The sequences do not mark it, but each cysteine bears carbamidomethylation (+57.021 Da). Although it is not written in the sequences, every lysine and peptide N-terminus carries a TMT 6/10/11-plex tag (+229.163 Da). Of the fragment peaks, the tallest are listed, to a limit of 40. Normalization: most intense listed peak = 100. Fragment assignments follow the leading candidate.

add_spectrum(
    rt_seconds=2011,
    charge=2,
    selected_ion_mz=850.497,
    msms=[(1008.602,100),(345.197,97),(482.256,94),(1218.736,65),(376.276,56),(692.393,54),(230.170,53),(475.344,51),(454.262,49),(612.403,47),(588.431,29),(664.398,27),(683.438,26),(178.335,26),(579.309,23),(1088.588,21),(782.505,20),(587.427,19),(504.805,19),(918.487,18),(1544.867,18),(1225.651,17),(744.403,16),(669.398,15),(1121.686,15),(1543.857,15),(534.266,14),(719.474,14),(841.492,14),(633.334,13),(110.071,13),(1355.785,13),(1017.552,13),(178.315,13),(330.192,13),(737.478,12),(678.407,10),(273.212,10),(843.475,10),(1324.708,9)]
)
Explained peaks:
110.071,immonium H
230.170,cleaved tag
345.197,b1
376.276,y1
454.262,a2
475.344,y2
482.256,b2
504.805,y7^2
534.266,internal-PEVAH
579.309,b3
612.403,y3
633.334,internal-PEVAHV
664.398,a4
669.398,y10-18^2
678.407,y10^2
683.438,y4
692.393,b4
782.505,y5
841.492,parent-18^2
918.487,b6
1008.602,y7
1017.552,b7
1088.588,b8
1121.686,y8
1218.736,y9
1225.651,b9
1324.708,b10
1355.785,y10
Proposed peptide: DHPLPEVAHVK
Assignment confidence: almost certain
Formula: C72[13C]8H128N18[15N]2O20
Calculated monoisotopic mass: 1698.9823 Da
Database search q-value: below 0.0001
Organism: Homo sapiens
Measured neutral mass: 1698.979 Da

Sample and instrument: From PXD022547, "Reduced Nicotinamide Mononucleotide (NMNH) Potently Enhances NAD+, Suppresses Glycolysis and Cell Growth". Organism: Homo sapiens. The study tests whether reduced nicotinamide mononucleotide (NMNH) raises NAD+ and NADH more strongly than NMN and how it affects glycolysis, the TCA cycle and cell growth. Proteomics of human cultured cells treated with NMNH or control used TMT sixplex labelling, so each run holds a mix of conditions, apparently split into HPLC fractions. The sample: material: cultured cells. The proteins were cleaved with trypsin. Spectra were recorded on Orbitrap Fusion Lumos using HCD fragmentation.